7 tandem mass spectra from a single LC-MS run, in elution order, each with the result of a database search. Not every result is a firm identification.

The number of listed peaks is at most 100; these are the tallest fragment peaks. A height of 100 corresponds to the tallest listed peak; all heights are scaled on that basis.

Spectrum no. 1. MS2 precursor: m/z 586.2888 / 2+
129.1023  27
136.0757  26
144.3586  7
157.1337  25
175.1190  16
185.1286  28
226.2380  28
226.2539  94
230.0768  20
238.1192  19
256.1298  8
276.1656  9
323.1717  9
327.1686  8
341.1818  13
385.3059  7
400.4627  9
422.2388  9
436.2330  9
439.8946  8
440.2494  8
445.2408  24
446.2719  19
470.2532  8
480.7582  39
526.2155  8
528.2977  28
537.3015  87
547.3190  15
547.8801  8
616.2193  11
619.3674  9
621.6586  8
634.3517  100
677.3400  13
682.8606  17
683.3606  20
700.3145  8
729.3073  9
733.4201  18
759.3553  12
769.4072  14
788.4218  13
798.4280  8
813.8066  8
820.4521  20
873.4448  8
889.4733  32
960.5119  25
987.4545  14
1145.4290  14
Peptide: LAS(+79.97)SVSTGITR (good)
Matched peaks:
157.1337  a2
175.1190  y1
185.1286  b2
276.1656  y2
341.1818  b4-H3PO4
440.2494  b5-H3PO4
445.2408  y9-H3PO4²⁺
446.2719  y4
480.7582  y10-H3PO4²⁺
537.3015  parent-H3PO4²⁺
547.3190  y5
634.3517  y6
733.4201  y7
798.4280  b9-H3PO4
820.4521  y8
889.4733  y9-H3PO4
960.5119  y10-H3PO4
987.4545  y9

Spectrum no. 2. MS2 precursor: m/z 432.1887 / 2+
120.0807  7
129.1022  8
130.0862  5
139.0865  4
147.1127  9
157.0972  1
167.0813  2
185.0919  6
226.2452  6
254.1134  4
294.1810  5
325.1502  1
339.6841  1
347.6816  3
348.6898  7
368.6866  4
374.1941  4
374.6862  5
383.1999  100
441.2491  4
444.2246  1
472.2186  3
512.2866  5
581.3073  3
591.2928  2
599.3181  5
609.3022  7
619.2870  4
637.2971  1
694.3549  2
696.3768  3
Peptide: S(+79.97)PSAFFK (firm)
Matched peaks:
120.0807  imm. F
129.1022  y1-H2O
130.0862  y1-NH3
147.1127  y1
157.0972  int(PS-CO)
167.0813  b2-H3PO4
185.0919  int(PS)
254.1134  b3-H3PO4
294.1810  y2
325.1502  b4-H3PO4
339.6841  y6-H2O²⁺
348.6898  y6²⁺
383.1999  parent-H3PO4²⁺
441.2491  y3
472.2186  b5-H3PO4
512.2866  y4
581.3073  y5-H2O
599.3181  y5
619.2870  b6-H3PO4
696.3768  y6

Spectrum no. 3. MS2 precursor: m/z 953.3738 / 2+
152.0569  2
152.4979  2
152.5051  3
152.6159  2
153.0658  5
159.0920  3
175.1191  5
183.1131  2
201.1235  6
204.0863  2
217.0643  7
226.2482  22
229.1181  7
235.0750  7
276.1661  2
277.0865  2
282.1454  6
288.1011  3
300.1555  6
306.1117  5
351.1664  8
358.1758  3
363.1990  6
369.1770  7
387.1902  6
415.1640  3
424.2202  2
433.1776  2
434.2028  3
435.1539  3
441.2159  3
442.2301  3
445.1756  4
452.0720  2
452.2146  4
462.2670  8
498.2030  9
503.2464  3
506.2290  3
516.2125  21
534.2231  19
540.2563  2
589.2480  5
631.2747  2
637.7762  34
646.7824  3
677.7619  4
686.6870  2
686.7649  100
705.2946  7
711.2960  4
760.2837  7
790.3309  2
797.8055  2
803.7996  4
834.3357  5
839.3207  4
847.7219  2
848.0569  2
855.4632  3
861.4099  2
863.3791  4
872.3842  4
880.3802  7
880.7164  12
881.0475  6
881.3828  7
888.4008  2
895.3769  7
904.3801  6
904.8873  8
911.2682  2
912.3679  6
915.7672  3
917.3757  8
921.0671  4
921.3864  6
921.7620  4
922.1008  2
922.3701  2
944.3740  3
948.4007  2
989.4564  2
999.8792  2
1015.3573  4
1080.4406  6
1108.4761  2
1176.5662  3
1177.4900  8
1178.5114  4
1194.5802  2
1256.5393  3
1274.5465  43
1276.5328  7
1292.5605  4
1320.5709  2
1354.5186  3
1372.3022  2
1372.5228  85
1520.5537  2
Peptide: EVASM(+15.99)PPYT(+79.97)EY(+79.97)VSTR (firm)
Matched peaks:
175.1191  y1
201.1235  a2
217.0643  int(SM(+15.99)-H2O)
229.1181  b2
235.0750  int(SM(+15.99))
276.1661  y2
282.1454  b3-H2O
288.1011  int(ASM(+15.99)-H2O)
300.1555  b3
306.1117  int(ASM(+15.99))
358.1758  int(PPY)
363.1990  y3
369.1770  b4-H2O
387.1902  b4
462.2670  y4
506.2290  a5
516.2125  b5-H2O
534.2231  b5
589.2480  y9-H3PO4²⁺
631.2747  b6
637.7762  y10-H3PO4²⁺
677.7619  y10-H2O²⁺
686.7649  y10²⁺
705.2946  y5
711.2960  y11-H3PO4²⁺
760.2837  y11²⁺
790.3309  y13-H3PO4²⁺
803.7996  y12²⁺
834.3357  y6
839.3207  y13²⁺
904.3801  parent-H3PO4²⁺
904.8873  parent-H3PO4²⁺ 13C
911.2682  int(PPYT(+79.97)EY(+79.97))
917.3757  y7-H3PO4
944.3740  parent-H2O²⁺
1015.3573  y7
1080.4406  y8-H3PO4
1177.4900  y9-H3PO4
1274.5465  y10-H3PO4
1354.5186  y10-H2O
1372.5228  y10

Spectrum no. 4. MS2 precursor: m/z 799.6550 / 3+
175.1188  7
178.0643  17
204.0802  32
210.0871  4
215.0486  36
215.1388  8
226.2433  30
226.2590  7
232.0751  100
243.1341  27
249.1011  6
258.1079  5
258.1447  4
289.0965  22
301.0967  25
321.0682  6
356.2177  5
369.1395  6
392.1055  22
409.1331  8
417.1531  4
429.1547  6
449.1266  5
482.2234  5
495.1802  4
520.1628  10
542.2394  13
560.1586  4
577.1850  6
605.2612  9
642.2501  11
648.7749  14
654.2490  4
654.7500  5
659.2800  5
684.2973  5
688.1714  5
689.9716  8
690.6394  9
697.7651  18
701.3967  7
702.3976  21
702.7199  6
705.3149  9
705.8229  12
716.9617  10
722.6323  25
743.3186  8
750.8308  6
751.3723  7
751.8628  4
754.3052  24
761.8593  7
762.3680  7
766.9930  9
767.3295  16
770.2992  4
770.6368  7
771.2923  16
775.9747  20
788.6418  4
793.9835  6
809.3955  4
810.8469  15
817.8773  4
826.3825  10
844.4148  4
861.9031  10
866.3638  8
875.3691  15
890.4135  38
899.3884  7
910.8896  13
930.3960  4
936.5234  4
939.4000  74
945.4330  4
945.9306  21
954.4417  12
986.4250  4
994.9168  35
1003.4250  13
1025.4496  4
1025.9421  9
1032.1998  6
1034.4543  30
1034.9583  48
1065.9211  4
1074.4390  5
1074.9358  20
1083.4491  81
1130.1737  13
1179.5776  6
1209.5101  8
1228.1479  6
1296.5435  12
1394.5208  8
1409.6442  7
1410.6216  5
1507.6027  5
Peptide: AC(+57.02)C(+57.02)QGAEILSGS(+79.97)PSKEFC(+57.02)C(+57.02)R (firm)
Matched peaks:
175.1188  y1
204.0802  a2
215.1388  int(EI-CO)
232.0751  b2
243.1341  int(EI)
258.1079  int(GAE)
258.1447  int(KE)
289.0965  int(C(+57.02)Q)
321.0682  int(C(+57.02)C(+57.02))
356.2177  int(EIL)
392.1055  b3
417.1531  int(C(+57.02)QGA)
449.1266  int(C(+57.02)C(+57.02)Q)
495.1802  y3
520.1628  b4
542.2394  y8²⁺
560.1586  b5-NH3
577.1850  b5
605.2612  y10-H3PO4²⁺
642.2501  y4
648.7749  y11-H3PO4²⁺
654.2490  y10²⁺
654.7500  y10²⁺ 13C
697.7651  y11²⁺
705.3149  y12-H3PO4²⁺
705.8229  y12-H3PO4²⁺ 13C
722.6323  y18³⁺
754.3052  y12²⁺
761.8593  y13-H3PO4²⁺
762.3680  y13-H3PO4²⁺ 13C
766.9930  parent-H3PO4³⁺
767.3295  parent-H3PO4³⁺ 13C
771.2923  y5
775.9747  y19³⁺
793.9835  parent-NH3³⁺
810.8469  y13²⁺
826.3825  y14-H3PO4²⁺
861.9031  y15-H3PO4²⁺
866.3638  y14-H2O²⁺
875.3691  y14²⁺
890.4135  y16-H3PO4²⁺
899.3884  y6
910.8896  y15²⁺
930.3960  y16-H2O²⁺
939.4000  y16²⁺
954.4417  y17-H3PO4²⁺
986.4250  y7
994.9168  y17-NH3²⁺
1003.4250  b9
1034.4543  y18-H3PO4²⁺
1034.9583  y18-H3PO4²⁺ 13C
1074.4390  y18-H2O²⁺
1074.9358  y18-NH3²⁺
1083.4491  y18²⁺
1209.5101  y10-H3PO4
1296.5435  y11-H3PO4
1394.5208  y11
1507.6027  y12

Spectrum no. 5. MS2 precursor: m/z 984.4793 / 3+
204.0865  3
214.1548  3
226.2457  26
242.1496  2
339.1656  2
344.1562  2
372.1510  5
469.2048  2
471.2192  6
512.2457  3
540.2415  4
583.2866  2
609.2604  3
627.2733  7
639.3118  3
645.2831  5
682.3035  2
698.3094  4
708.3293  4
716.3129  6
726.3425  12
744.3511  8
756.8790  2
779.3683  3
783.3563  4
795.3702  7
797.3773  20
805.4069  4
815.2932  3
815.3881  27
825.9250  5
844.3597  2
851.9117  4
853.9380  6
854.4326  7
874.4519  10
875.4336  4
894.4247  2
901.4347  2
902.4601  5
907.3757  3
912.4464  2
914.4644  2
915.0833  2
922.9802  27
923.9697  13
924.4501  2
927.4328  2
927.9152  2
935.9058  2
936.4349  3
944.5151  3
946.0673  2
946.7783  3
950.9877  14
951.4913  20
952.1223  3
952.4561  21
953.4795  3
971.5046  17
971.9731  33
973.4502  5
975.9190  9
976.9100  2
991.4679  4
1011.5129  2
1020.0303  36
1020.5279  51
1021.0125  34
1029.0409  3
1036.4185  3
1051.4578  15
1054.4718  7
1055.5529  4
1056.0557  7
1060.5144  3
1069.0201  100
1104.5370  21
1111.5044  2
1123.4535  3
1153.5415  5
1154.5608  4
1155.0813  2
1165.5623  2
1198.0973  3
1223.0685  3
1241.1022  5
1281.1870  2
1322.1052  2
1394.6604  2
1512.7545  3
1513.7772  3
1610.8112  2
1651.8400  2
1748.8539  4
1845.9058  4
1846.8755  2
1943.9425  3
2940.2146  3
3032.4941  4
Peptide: RVDAGGASS(+79.97)VAPPPPPPTNVESGGEEVAVK (speculative); else RVDAGGAS(+79.97)SVAPPPPPPTNVESGGEEVAVK (speculative)
The peaks do not settle the modification site.
Matched peaks under the best match:
756.8790  y15²⁺
805.4069  y16²⁺
853.9380  y17²⁺
854.4326  y17²⁺ 13C
902.4601  y18²⁺
950.9877  y19²⁺
951.4913  y19²⁺ 13C
953.4795  b11-H3PO4
1051.4578  b11
1512.7545  y15

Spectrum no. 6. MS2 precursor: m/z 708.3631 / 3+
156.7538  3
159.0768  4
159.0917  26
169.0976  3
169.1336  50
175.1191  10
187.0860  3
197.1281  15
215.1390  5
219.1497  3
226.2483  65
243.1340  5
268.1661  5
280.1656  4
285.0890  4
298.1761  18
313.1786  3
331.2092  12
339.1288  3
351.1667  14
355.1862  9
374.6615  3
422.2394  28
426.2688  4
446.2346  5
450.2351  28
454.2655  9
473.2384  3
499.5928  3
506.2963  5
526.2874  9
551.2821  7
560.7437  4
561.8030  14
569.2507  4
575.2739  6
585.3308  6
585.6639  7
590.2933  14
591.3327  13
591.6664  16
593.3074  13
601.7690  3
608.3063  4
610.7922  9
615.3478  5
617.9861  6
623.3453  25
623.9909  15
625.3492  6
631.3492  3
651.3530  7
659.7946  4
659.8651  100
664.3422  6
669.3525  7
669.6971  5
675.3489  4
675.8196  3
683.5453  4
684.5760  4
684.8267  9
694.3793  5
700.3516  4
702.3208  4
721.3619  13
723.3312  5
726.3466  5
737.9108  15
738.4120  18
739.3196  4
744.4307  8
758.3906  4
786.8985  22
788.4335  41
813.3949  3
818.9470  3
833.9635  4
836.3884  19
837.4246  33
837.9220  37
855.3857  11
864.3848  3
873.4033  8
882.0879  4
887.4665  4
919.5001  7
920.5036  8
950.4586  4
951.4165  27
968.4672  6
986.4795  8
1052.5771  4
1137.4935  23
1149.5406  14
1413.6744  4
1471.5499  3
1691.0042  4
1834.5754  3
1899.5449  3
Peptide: (-17.03)-QAAPVTGVPVAPTLDQRPS(+79.97)R (good)
Matched peaks:
175.1191  y1
268.1661  int(APV)
280.1656  int(PVT-H2O)
298.1761  int(PVT)
313.1786  y5-H3PO4²⁺
351.1667  b4
422.2394  a5
450.2351  b5
454.2655  int(PVTGV)
526.2874  y9-H3PO4²⁺
551.2821  b6
561.8030  y10-H3PO4²⁺
575.2739  y9²⁺
590.2933  b7-H2O
608.3063  b7
610.7922  y10²⁺
623.9909  y17³⁺
625.3492  y5-H3PO4
659.8651  y12-H3PO4²⁺
723.3312  y5
737.9108  y14-H3PO4²⁺
738.4120  y14-H3PO4²⁺ 13C
758.3906  y13²⁺
786.8985  y14²⁺
788.4335  y15-H3PO4²⁺
837.4246  y15²⁺
837.9220  y15²⁺ 13C
1149.5406  y9

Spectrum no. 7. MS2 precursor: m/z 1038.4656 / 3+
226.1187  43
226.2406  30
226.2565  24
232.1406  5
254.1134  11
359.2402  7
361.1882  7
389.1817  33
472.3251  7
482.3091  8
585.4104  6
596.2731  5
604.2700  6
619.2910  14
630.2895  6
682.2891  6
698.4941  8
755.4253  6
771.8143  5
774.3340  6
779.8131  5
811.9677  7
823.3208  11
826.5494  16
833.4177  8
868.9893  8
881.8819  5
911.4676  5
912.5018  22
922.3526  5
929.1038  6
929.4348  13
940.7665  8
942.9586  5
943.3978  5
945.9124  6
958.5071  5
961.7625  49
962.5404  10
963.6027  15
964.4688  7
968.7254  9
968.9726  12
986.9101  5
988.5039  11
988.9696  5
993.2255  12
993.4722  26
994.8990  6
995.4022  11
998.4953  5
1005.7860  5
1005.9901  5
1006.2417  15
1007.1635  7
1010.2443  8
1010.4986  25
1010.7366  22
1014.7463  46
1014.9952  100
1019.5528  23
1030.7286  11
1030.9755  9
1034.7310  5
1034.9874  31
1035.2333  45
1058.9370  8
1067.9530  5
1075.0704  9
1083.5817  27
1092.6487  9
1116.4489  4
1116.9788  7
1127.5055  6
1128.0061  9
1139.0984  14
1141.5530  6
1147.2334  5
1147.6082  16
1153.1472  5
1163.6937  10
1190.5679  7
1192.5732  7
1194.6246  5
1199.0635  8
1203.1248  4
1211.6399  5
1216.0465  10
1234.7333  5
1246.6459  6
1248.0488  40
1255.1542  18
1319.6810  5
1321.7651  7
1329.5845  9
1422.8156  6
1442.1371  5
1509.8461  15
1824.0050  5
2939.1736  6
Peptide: VMPQYPGSPLASPVM(+15.99)PSS(+79.97)PVGGM(+15.99)MSHFGR (tentative); else VMPQYPGSPLASPVM(+15.99)PS(+79.97)SPVGGMM(+15.99)SHFGR (speculative); else VMPQYPGSPLASPVM(+15.99)PS(+79.97)SPVGGM(+15.99)MSHFGR (speculative); else VMPQYPGSPLASPVMPS(+79.97)SPVGGM(+15.99)M(+15.99)SHFGR (speculative)
The peaks do not settle the modification site.
Matched peaks under the best match:
232.1406  y2
596.2731  y11²⁺
619.2910  b5
771.8143  y14²⁺
943.3978  y17²⁺
961.7625  y27³⁺
986.9101  y18²⁺
1127.5055  y21²⁺
1128.0061  y21²⁺ 13C
1199.0635  y24-H3PO4²⁺
1216.0465  y24-CH4SO²⁺
1248.0488  y24²⁺
1329.5845  y25²⁺
1442.1371  y27²⁺

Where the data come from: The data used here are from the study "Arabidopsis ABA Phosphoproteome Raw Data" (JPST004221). Organism: Arabidopsis thaliana. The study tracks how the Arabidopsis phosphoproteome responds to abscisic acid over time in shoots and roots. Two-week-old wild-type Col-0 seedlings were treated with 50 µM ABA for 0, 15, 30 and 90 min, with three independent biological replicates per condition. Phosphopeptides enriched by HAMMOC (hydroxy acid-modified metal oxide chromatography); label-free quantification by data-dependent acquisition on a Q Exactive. The sample: strain: Col-0; genotype: wild type; material: root; treatment: abscisic acid (ABA); dose: 50 µM; time: 0 min; extract: phosphopeptide enrichment (HAMMOC). Proteins were subjected to digestion with trypsin. Fragmentation by HCD; spectra measured on Q Exactive.